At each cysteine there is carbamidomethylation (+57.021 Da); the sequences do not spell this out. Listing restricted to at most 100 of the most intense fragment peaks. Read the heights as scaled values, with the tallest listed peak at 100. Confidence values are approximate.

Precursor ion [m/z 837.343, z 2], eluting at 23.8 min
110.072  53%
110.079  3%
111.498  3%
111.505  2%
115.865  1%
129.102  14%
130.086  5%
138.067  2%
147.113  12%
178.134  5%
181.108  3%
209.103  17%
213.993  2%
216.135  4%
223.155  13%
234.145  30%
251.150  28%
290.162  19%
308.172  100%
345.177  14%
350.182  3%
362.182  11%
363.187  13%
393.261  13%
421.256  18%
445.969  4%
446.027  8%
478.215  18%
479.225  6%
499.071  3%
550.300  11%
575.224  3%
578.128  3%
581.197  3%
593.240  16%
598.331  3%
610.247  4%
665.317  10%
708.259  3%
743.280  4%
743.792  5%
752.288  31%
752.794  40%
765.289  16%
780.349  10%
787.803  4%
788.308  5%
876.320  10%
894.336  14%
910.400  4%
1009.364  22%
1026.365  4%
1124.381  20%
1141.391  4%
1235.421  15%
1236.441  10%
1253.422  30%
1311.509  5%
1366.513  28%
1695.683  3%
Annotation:
ion	m/z
imm(H)	110.072
y1-H2O	129.102
y1-NH3	130.086
y1	147.113
internal-AH-CO	181.108
internal-AH	209.103
y2-H2O	216.135
internal-HL-CO	223.155
y2	234.145
internal-HL	251.150
b3-H2O	290.162
b3	308.172
y3-H2O	345.177
y3	363.187
a4	393.261
b4	421.256
y4	478.215
b5	550.300
y5-H2O	575.224
y5	593.240
b6	665.317
y6	708.259
y13-H2O++	743.280
y13++	752.288
y13++ isotope	752.794
y7	765.289
b7	780.349
y14++	787.803
y14++ isotope	788.308
y8-H2O	876.320
y8	894.336
y9	1009.364
y10	1124.381
y11-H2O	1235.421
y11	1253.422
b12	1311.509
y12	1366.513
Hits: {"VAHLEDDEGDDDESK": 0.99}
Modified residues: none; Elemental formula: C66H100N18O33; Intensity explained: 88%; Residues whose order the peaks leave open: none

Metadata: The sample was obtained from Homo sapiens. Fragmentation by HCD.